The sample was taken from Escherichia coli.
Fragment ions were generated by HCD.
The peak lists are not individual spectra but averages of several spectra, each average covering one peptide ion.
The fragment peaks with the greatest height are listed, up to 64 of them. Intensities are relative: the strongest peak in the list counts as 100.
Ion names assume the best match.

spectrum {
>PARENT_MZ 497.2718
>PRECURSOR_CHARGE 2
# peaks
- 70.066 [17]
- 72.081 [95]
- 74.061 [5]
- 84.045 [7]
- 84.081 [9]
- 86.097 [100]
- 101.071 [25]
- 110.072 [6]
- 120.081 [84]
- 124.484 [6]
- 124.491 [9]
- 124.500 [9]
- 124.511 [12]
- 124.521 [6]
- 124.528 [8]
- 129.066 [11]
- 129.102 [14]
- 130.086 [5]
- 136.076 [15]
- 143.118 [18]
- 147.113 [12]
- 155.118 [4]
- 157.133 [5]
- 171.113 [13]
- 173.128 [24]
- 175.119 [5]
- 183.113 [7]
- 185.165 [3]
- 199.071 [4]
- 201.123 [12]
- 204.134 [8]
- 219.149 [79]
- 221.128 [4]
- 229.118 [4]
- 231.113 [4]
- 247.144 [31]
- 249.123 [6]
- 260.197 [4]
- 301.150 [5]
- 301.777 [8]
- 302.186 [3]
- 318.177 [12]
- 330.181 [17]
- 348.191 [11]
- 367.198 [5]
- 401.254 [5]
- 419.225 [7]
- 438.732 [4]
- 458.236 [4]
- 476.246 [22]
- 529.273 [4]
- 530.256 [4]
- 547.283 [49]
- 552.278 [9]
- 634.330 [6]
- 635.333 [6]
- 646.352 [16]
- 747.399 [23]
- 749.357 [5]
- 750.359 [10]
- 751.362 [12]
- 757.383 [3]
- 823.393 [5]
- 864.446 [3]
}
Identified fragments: y1 = 147.113; y2 = 204.134; y3 = 318.177; y4 = 419.225; y5 = 476.246; y6 = 547.283; y7 = 646.352; y8 = 747.399; b2 = 247.144; b3 = 348.191; y1-H2O = 129.102; y1-NH3 = 130.086; y3-NH3 = 301.150; y5-H2O = 458.236; y6-H2O = 529.273; y6-NH3 = 530.256; y9-H2O++ = 438.732; b3-H2O = 330.181; a2 = 219.149; AG-CO internal = 101.071; AG internal = 129.066; VA-CO internal = 143.118; VA internal = 171.113; TV-CO internal = 173.128; TV-H2O internal = 183.113; TV internal = 201.123; FT-CO internal = 221.128; FT-H2O internal = 231.113; FT internal = 249.123; Imm-V = 72.081; Imm-T = 74.061; Imm-K-NH3 = 84.081; Imm-F = 120.081
Candidates, best first: {"VFTVAGTNGK": "99%"}
Calculated mass: 992.5291 Da
Matched intensity: 68%
Backbone bonds with an ion: 8 of 9